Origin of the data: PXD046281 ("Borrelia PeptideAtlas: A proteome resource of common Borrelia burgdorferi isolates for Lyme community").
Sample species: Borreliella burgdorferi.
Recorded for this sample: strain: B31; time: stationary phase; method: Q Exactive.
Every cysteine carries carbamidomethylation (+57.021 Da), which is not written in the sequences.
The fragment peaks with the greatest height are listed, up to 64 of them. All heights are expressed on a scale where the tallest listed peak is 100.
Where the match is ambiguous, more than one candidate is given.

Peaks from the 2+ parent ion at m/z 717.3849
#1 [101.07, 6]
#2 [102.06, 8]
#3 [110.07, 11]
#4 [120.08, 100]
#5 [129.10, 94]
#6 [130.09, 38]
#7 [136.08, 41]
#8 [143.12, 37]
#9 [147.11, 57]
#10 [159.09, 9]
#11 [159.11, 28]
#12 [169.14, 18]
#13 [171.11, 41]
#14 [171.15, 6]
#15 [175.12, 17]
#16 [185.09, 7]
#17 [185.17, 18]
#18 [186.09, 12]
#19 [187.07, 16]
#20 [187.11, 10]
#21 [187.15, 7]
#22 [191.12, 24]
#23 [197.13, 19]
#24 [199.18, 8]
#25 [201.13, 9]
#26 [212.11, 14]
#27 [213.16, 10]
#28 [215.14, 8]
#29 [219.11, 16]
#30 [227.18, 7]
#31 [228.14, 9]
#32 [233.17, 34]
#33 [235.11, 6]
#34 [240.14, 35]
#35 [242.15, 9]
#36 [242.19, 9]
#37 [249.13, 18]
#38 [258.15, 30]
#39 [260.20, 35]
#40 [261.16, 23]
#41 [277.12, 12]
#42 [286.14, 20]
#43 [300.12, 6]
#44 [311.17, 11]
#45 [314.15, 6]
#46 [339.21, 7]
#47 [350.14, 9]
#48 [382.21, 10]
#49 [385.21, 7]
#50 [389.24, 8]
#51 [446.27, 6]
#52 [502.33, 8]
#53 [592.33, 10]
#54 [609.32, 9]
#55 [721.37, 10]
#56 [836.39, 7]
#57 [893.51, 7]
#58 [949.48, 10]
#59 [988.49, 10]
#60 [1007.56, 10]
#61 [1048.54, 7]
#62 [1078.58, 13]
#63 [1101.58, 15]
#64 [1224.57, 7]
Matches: no confident match